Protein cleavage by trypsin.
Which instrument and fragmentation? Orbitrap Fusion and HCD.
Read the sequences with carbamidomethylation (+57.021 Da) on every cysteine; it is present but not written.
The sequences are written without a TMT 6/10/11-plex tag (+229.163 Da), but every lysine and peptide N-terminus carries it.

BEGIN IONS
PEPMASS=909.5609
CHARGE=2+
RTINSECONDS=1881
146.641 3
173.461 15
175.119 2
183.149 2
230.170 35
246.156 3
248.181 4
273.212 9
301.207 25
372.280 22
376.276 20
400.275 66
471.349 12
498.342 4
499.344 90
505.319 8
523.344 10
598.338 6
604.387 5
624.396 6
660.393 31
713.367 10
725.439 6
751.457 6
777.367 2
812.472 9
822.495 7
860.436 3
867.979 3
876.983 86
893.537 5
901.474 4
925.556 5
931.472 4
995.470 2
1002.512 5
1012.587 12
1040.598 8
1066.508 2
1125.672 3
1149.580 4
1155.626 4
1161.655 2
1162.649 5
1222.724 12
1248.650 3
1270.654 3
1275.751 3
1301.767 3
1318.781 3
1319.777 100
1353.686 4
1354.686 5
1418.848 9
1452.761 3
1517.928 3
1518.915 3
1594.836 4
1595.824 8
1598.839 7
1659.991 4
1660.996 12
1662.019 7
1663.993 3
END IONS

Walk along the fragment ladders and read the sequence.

A precursor at m/z 909.5609 with charge 2+ means a neutral mass of 1817.107 Da.

y ions in order from the C-terminus, measured from water plus a proton (19.018):
y1 376.276: +357.258 = K(+229.16)
y2 523.344: +147.068 = F
y3 624.396: +101.052 = T
y4 725.439: +101.043 = T
y5 812.472: +87.033 = S
y6 925.556: +113.084 = L/I
y7 1012.587: +87.031 = S
y8 1125.672: +113.085 = L/I
y9 1222.724: +97.052 = P
y10 1319.777: +97.053 = P
y11 1418.848: +99.071 = V
What remains between the final y ion and the whole peptide (MH+)? 399.27 = perhaps A + V, or G + L/I, after taking off the terminal +229.16 (order unknown)

b ions in order from the N-terminus, measured from a proton (1.007):
b1 301.207: +300.200 = A with the terminal +229.16
b2 400.275: +99.068 = V
b3 499.344: +99.069 = V

The peptide AVVPPISLSTTFK is the match, with a theoretical mass of 1817.107 Da. These steps cannot tell L from I.

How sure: 0.99
Explained peaks:
mz,ion
230.170,cleaved tag
273.212,a1
301.207,b1
372.280,a2
376.276,y1
400.275,b2
471.349,a3
499.344,b3
523.344,y2
624.396,y3
660.393,y10++
725.439,y4
812.472,y5
925.556,y6
1012.587,y7
1125.672,y8
1222.724,y9
1301.767,y10-H2O
1319.777,y10
1418.848,y11
Likely also present: AVM[+15.9949]DDFAAFVEK, 2+, precursor 908.98. Ions: y2 505.319, y3 604.387, y4 751.457, b5 777.367, y5 822.495, b7 995.470, y7 1040.598, b8 1066.508, y8 1155.626, y9 1270.654